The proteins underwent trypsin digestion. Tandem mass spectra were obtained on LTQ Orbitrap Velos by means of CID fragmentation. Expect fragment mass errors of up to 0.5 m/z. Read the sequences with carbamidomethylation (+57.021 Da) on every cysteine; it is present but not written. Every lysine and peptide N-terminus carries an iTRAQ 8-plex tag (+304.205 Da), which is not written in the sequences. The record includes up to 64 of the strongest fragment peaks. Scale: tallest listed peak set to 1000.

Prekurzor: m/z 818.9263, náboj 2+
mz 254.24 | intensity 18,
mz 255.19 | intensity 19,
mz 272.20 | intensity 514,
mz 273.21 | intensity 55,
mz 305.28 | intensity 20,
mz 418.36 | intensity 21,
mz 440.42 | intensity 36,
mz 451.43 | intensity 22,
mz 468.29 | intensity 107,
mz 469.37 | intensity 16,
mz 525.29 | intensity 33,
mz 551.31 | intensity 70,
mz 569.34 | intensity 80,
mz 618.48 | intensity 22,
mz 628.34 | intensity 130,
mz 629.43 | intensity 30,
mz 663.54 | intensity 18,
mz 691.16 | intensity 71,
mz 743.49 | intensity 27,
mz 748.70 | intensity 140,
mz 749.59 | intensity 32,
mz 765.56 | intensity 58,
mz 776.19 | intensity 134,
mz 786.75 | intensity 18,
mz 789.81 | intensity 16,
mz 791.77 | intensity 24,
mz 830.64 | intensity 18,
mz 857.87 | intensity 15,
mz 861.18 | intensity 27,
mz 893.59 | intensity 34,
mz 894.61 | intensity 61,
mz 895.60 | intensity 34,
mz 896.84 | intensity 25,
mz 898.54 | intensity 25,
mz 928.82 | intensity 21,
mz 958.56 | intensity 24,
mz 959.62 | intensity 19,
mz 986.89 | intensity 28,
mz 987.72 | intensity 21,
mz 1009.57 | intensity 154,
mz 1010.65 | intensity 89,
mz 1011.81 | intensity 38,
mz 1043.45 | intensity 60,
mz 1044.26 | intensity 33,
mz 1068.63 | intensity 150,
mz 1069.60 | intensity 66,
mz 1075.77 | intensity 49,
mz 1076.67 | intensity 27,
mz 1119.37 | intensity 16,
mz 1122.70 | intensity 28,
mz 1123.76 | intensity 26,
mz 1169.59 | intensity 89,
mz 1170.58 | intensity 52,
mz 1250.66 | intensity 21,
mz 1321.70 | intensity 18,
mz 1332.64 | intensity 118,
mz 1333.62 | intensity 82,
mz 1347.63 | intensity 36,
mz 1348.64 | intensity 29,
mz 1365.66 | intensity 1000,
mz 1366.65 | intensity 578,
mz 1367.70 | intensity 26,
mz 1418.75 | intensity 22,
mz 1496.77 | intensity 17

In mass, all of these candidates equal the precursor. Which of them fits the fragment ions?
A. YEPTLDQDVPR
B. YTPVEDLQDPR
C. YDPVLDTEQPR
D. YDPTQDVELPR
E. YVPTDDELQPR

The answer is B.

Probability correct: 99%
Interpreted peaks:
272.20 y2
628.34 y5
743.49 y6
1068.63 y9
1169.59 y10
468.29 b1
569.34 b2
765.56 b4
894.61 b5
1009.57 b6
1122.70 b7
1250.66 b8
1365.66 b9
255.19 y2-NH3
551.31 b2-H2O
1347.63 b9-H2O
440.42 a1
469.37 b1 isotope
629.43 y5 isotope
895.60 b5 isotope
1010.65 b6 isotope
1069.60 y9 isotope
1170.58 y10 isotope
1366.65 b9 isotope